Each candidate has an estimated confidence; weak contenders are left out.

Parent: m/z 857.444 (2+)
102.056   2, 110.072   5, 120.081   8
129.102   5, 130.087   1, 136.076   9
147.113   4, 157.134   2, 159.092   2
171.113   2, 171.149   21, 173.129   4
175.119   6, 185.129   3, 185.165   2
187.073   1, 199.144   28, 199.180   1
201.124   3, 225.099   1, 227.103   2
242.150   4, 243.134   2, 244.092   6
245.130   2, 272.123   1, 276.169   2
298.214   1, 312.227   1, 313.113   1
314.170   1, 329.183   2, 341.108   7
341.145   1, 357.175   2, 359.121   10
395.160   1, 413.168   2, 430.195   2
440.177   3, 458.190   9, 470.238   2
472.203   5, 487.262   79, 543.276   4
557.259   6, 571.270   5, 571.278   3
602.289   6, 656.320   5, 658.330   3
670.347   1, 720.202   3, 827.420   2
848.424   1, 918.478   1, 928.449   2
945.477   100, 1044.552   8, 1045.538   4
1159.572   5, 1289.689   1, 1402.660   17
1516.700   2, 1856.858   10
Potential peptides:
1. VVIN[Deamidated]GADVPFVDPNTR, 0.98
Modified residues: deamidation on N4; Formula: C76H120N20O25; Monoisotopic mass: 1712.8733 Da; Matched intensity: 70%; Bonds covered: 10 of 15; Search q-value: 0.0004; Residues whose order the peaks leave open: N4-A6, F10-V11, P13-N14
Ions assigned: 120.081 immonium F, 171.149 a2, 175.119 y1, 187.073 int. AD, 199.144 b2, 244.092 int. N[Deamidated]GA, 245.130 int. PF, 276.169 y2, 312.227 b3, 357.175 int. IN[Deamidated]GA, 359.121 int. N[Deamidated]GAD, 470.238 y4-17, 487.262 y4, 571.278 y10-18^2, 602.289 y5, 670.347 b7, 848.424 y7, 928.449 y8-17, 945.477 y8, 1044.552 y9, 1159.572 y10, 1402.660 y13

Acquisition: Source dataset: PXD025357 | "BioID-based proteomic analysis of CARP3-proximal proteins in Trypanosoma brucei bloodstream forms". Derived from Trypanosoma brucei. The sample: material: cells; time: bloodstream form. Proteolysis was carried out with trypsin. What were the spectra measured on? Q Exactive. These are deconvoluted peaks, so an ion of higher charge, the precursor included, can appear at its 1+ m/z.